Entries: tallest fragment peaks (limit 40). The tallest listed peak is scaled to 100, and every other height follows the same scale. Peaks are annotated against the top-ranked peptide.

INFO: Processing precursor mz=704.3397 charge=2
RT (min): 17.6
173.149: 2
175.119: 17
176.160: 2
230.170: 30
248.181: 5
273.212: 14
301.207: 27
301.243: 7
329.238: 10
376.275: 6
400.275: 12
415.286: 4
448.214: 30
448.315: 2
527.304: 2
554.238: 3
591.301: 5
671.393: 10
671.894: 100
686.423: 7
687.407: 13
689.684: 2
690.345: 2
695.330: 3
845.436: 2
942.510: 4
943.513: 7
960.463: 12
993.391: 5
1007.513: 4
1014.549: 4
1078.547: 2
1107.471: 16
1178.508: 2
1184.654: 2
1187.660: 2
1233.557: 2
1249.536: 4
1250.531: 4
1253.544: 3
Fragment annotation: y1 at 175.119; tag ion at 230.170; a1 at 273.212; b1 at 301.207; y4 at 448.214; y10++ at 554.238; prec-H2O++ at 695.330; b6 at 845.436; b7 at 960.463; y9-NH3 at 993.391; y10 at 1107.471; b10 at 1233.557
Proposed peptide: (+229.16)-APW(+31.99)TGADGSER, speculative, 35%

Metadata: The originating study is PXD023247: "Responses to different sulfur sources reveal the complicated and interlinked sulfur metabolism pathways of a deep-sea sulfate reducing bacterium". Organism(s): Oceanidesulfovibrio marinus. The sample: run type: fraction series; strain: CS1; material: cells. Enzyme used for proteolysis: trypsin. Fragmentation: HCD; instrument: Q Exactive Plus.